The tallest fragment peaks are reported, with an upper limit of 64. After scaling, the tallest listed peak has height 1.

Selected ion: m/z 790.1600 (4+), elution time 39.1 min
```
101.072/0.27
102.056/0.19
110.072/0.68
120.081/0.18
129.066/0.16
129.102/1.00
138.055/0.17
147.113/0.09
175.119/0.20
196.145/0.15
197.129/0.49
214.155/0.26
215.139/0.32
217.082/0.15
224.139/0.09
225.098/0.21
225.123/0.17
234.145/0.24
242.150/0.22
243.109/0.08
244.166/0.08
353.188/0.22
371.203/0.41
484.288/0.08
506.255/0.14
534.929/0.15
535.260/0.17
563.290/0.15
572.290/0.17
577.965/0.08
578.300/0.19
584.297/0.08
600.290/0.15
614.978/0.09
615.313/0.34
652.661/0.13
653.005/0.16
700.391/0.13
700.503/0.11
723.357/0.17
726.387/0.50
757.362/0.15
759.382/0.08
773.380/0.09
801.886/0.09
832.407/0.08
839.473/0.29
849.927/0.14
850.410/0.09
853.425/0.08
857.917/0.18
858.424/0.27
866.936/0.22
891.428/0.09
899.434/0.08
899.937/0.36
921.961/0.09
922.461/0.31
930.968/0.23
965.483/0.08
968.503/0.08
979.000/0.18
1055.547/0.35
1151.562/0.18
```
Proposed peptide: QLQQQREEKEQHGLQLQSEINQLHSK picked at isotope +1, probability 90%
Modified residues: none
Share of listed intensity explained: 55%
Organism: Homo sapiens
Identified fragments:
101.07 a1
102.06 Imm-E
110.07 Imm-H
129.10 y1-H2O
147.11 y1
214.16 a2
217.08 internal SE
224.14 b2-H2O
225.10 internal HS
225.12 b2-NH3
234.15 y2
242.15 b2
243.11 internal NQ
371.20 y3
484.29 y4
578.30 b14^3
726.39 y6
773.38 b19^3
801.89 b13-NH3^2
839.47 y7
858.42 b14-NH3^2
866.94 b14^2
921.96 b15-H2O^2
922.46 b15-NH3^2
930.97 b15^2
968.50 y8
979.00 b16-NH3^2
1055.55 y9

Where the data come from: The sample is from Homo sapiens. Digestion of the proteins employed trypsin. Peptide fragmentation: HCD.